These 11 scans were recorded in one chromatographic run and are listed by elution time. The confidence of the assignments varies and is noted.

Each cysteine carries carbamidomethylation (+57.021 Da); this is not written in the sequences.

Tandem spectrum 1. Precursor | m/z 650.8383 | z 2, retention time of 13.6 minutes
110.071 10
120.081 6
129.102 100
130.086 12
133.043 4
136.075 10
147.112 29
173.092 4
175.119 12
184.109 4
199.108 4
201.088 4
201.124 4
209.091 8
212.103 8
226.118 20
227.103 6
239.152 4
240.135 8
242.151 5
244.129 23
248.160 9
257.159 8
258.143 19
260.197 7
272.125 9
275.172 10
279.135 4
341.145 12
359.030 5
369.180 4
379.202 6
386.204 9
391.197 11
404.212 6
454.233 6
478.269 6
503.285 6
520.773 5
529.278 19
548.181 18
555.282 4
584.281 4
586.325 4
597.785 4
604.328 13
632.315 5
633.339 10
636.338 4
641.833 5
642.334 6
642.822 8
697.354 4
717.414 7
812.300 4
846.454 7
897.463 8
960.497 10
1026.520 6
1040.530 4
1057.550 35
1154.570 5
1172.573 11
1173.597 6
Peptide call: KDPNELTVEQK
Estimated probability: 99%
Close rivals: none close
Bonds covered: 10 of 10
Residues the ladder does not order: none
What each peak is: 129.102 -> y_1-H2O; 1057.550 -> y_9; 147.112 -> y_1; 244.129 -> b_2; 226.118 -> b_2-H2O; 529.278 -> y_9 2+; 258.143 -> y_2-NH3; 604.328 -> y_5; 341.145 -> int PNE; 130.086 -> y_1-NH3; 1172.573 -> y_10; 275.172 -> y_2; 960.497 -> y_8; 386.204 -> y_3-H2O; 257.159 -> y_2-H2O; 897.463 -> b_8; 212.103 -> int PN; 846.454 -> y_7; 717.414 -> y_6; 227.103 -> b_2-NH3; 503.285 -> y_4; 642.334 -> p-NH3 2+; 1026.520 -> b_9; 404.212 -> y_3; 520.773 -> y_9-NH3 2+; 1154.570 -> b_10; 641.833 -> p-H2O 2+; 1040.530 -> y_9-NH3; 201.124 -> int TV; 697.354 -> b_6; 184.109 -> int PN-CO; 586.325 -> y_5-H2O

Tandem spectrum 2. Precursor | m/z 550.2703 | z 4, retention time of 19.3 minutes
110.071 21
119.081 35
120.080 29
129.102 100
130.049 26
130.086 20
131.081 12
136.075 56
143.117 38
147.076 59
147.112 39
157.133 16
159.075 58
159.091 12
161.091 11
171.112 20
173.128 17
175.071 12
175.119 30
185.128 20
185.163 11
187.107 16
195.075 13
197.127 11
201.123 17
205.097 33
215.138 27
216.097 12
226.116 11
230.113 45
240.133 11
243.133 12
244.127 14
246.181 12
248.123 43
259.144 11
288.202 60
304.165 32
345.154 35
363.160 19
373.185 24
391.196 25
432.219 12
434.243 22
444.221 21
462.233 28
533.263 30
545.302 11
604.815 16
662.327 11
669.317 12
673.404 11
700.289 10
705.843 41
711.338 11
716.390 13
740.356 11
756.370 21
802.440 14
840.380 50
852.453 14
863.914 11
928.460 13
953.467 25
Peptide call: TQIENTTSDYDKEKLQER
Estimated probability: 99%
Close rivals: none close
Bonds covered: 12 of 17
Residues the ladder does not order: T1-Q2, I3-E4, N5-T6, Y10-K12
What each peak is: 136.075 -> imm Y; 230.113 -> b_2; 705.843 -> y_11 2+; 304.165 -> y_2; 175.119 -> y_1; 756.370 -> y_12 2+; 604.815 -> y_9 2+; 802.440 -> y_6; 432.219 -> y_3; 669.317 -> b_6-H2O; 863.914 -> y_14 2+; 673.404 -> y_5; 662.327 -> y_10 2+; 545.302 -> y_4

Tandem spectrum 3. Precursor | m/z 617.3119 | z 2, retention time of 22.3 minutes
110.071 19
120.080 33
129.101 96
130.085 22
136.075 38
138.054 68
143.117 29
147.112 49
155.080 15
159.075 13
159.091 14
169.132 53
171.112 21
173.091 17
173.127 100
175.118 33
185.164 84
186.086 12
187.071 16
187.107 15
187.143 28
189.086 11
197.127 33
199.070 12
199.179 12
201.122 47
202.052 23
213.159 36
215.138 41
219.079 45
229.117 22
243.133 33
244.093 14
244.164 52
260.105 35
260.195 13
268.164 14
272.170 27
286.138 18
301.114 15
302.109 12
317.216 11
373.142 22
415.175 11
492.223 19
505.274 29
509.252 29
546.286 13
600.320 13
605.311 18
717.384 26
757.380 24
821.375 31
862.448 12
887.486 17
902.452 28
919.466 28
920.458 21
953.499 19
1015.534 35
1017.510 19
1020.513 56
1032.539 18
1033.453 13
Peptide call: AM[Oxidation]IDQINDAVK
Estimated probability: 90%
Close rivals: none close
Bonds covered: 5 of 10
Residues the ladder does not order: A1-M2, D4-I6, N7-D8, A9-V10
What each peak is: 129.101 -> y_1-H2O; 147.112 -> y_1; 219.079 -> b_2; 1015.534 -> y_9; 902.452 -> y_8; 130.085 -> y_1-NH3; 155.080 -> b_2-CH4SO; 268.164 -> b_3-CH4SO; 546.286 -> y_5; 317.216 -> y_3

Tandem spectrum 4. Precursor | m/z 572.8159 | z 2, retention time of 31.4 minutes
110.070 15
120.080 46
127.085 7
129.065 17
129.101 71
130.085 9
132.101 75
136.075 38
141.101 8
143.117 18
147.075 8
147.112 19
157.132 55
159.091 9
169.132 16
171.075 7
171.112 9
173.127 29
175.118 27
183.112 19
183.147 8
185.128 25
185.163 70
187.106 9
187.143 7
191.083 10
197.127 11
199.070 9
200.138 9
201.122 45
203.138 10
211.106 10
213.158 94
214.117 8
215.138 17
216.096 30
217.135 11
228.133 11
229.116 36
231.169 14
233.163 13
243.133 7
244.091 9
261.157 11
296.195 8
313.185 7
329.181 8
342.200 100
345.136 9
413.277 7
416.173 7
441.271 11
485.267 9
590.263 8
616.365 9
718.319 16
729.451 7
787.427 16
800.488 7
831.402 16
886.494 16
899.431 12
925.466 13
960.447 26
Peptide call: TNEALKEVGAL
Estimated probability: 90%
Close rivals: none close
Bonds covered: 7 of 10
Residues the ladder does not order: T1-N2, E7-G9
What each peak is: 132.101 -> y_1; 216.096 -> b_2; 185.128 -> y_2-H2O; 925.466 -> b_9-NH3; 203.138 -> y_2; 199.070 -> b_2-NH3; 616.365 -> y_6; 345.136 -> b_3; 329.181 -> b_6 2+; 729.451 -> y_7; 416.173 -> b_4; 800.488 -> y_8

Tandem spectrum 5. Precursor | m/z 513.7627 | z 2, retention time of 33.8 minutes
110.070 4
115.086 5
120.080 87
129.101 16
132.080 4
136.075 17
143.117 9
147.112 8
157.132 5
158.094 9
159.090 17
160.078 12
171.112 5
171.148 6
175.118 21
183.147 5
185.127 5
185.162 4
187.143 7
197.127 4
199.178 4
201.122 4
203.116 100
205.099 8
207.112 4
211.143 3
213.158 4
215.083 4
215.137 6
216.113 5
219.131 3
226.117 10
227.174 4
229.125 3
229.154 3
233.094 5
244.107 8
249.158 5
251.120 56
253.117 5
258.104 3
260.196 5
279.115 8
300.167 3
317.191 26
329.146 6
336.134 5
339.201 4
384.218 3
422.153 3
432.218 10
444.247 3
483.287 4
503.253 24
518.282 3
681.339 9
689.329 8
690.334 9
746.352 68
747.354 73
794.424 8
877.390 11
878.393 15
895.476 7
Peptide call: MTLYEELK
Estimated probability: 90%
Close rivals: none close
Bonds covered: 6 of 7
Residues the ladder does not order: none
What each peak is: 136.075 -> imm Y; 129.101 -> y_1-H2O; 681.339 -> y_5; 794.424 -> y_6; 147.112 -> y_1; 205.099 -> a_2; 895.476 -> y_7; 260.196 -> y_2; 233.094 -> b_2; 215.083 -> b_2-H2O; 518.282 -> y_4

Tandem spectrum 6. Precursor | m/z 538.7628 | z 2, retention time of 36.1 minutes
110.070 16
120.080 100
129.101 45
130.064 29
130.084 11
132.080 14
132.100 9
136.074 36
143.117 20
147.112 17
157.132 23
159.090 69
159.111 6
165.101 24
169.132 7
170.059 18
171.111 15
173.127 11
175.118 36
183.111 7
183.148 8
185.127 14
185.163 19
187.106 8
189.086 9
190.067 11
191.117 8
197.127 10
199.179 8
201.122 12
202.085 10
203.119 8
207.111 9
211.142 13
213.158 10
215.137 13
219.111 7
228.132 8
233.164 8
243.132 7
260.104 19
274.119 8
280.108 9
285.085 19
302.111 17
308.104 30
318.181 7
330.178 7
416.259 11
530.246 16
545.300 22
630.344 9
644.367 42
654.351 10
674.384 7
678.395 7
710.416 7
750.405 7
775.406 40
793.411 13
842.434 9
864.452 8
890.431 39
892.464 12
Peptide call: WDMVEQLR
Estimated probability: 99%
Close rivals: none close
Bonds covered: 6 of 7
Residues the ladder does not order: Q6-L7
What each peak is: 159.090 -> imm W; 644.367 -> y_5; 775.406 -> y_6; 890.431 -> y_7; 175.118 -> y_1; 545.300 -> y_4; 302.111 -> b_2; 530.246 -> p-NH3 2+; 416.259 -> y_3; 274.119 -> a_2

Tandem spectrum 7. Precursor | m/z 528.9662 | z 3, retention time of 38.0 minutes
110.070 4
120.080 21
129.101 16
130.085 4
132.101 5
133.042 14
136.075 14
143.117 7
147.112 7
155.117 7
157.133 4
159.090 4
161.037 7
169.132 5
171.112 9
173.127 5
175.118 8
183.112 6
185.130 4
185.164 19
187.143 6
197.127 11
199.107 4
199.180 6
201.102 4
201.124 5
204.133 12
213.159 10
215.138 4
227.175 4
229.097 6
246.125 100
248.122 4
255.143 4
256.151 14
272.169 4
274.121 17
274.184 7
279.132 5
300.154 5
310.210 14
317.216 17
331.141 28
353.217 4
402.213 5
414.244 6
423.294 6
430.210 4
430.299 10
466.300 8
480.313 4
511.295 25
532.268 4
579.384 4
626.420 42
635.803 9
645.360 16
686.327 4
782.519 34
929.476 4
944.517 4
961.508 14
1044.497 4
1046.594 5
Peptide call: TLGRFELSGIPAAPR
Estimated probability: 90%
Close rivals: none close
Bonds covered: 6 of 14
Residues the ladder does not order: T1-L2, G3-G9
What each peak is: 511.295 -> y_5; 120.080 -> imm F; 961.508 -> b_9; 256.151 -> y_5 2+; 197.127 -> b_2-H2O; 175.118 -> y_1; 414.244 -> y_4; 187.143 -> a_2; 215.138 -> b_2; 255.143 -> y_2-NH3; 272.169 -> y_2

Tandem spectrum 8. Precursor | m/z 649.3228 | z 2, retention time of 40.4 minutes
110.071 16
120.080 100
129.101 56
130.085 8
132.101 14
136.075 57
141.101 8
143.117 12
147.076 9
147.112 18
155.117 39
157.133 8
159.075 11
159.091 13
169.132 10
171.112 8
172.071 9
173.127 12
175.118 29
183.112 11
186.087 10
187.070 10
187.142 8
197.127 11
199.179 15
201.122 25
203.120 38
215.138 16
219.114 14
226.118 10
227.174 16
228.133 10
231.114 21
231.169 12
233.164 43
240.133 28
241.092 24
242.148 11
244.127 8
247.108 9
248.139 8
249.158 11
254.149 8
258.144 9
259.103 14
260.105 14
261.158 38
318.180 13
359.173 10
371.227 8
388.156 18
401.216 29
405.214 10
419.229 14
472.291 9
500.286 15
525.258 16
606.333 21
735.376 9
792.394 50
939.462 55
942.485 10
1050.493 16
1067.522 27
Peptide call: VMQFGEGNFLR
Estimated probability: 99%
Close rivals: none close
Bonds covered: 6 of 10
Residues the ladder does not order: V1-M2, G7-L10
What each peak is: 120.080 -> imm F; 939.462 -> y_8; 792.394 -> y_7; 203.120 -> a_2; 175.118 -> y_1; 1067.522 -> y_9; 231.114 -> b_2; 606.333 -> y_5; 1050.493 -> y_9-NH3; 525.258 -> y_9-H2O 2+; 359.173 -> b_3; 735.376 -> y_6

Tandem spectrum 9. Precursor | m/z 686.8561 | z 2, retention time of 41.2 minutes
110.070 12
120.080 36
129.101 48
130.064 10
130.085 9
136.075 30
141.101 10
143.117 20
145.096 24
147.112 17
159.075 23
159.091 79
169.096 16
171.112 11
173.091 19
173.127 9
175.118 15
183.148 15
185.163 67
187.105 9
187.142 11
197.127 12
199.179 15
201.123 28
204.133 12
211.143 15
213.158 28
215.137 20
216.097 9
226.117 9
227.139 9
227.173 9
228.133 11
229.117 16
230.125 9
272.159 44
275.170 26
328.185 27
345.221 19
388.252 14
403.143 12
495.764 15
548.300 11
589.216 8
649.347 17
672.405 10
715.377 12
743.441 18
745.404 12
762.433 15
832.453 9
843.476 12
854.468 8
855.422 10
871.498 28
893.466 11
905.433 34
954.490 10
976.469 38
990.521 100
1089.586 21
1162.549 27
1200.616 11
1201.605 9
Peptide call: TADDVQALVDGIR
Estimated probability: 90%
Close rivals: none close
Bonds covered: 7 of 12
Residues the ladder does not order: T1-A2, L8-D10, G11-I12
What each peak is: 871.498 -> y_8; 328.185 -> y_6-NH3 2+; 145.096 -> a_2; 173.091 -> b_2; 345.221 -> y_3; 743.441 -> y_7; 175.118 -> y_1; 403.143 -> b_4; 1200.616 -> y_11; 672.405 -> y_6; 854.468 -> y_8-NH3

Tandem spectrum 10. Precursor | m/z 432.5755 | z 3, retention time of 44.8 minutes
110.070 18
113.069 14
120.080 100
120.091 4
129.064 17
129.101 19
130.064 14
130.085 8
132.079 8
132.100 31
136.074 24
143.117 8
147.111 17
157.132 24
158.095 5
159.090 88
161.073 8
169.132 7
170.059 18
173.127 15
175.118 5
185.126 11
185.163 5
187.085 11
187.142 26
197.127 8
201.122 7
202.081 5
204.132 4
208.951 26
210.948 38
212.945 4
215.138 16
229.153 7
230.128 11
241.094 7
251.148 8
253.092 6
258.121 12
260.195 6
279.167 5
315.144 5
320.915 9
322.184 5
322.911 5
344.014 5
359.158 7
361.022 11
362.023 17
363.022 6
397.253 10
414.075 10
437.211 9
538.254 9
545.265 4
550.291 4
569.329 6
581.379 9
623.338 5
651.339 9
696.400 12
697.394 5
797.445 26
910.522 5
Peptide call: GAWALTDALHIK
Estimated probability: 80%
Close rivals: GAWALTDALHLK (15%)
What each peak is under the best match: 159.090 -> imm W; 797.445 -> y_7; 129.101 -> y_1-H2O; 110.070 -> imm H; 147.111 -> y_1; 129.064 -> b_2; 696.400 -> y_6; 397.253 -> y_3; 581.379 -> y_5; 437.211 -> int DALH; 130.085 -> y_1-NH3; 260.195 -> y_2; 315.144 -> b_3; 322.184 -> int ALH; 910.522 -> y_8

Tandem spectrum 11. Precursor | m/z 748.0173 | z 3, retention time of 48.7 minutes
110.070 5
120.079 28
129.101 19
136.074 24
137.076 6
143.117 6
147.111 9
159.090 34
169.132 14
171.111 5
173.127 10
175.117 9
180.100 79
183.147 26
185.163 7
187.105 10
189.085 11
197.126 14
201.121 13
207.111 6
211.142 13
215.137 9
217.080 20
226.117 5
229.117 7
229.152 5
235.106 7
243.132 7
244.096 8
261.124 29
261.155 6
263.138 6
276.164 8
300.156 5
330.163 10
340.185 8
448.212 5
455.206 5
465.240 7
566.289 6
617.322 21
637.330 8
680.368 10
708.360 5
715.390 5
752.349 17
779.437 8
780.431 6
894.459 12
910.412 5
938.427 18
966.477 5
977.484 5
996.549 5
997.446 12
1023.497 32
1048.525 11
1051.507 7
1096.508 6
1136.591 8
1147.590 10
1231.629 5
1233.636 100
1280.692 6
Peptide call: SELVDTM[Oxidation]VNDALWDATGFNK
Estimated probability: 99%
Close rivals: none close
Bonds covered: 10 of 19
Residues the ladder does not order: S1-E2, V4-A11, G17-F18
What each peak is: 159.090 -> imm W; 120.079 -> imm F; 217.080 -> b_2; 129.101 -> y_1-H2O; 938.427 -> y_8; 752.349 -> y_7; 189.085 -> a_2; 330.163 -> b_3; 147.111 -> y_1; 637.330 -> y_6; 1051.507 -> y_9; 465.240 -> y_4; 261.155 -> y_2; 566.289 -> y_5; 448.212 -> y_4-NH3

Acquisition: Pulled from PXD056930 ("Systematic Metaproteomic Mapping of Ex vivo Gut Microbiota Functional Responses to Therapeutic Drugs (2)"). Ex vivo fecal microbiota cultured with drugs; proteins trypsin-digested; label-free nanoLC-MS/MS on C18 tip column, 1 h gradient, Orbitrap Exploris 480, DDA top-15 HCD. Experimental condition: organism: human gut metagenome; material: feces (ex vivo cultured gut microbiota). Protein digestion was performed with trypsin. The instrument in this experiment was Orbitrap Exploris 480; ions were fragmented by HCD.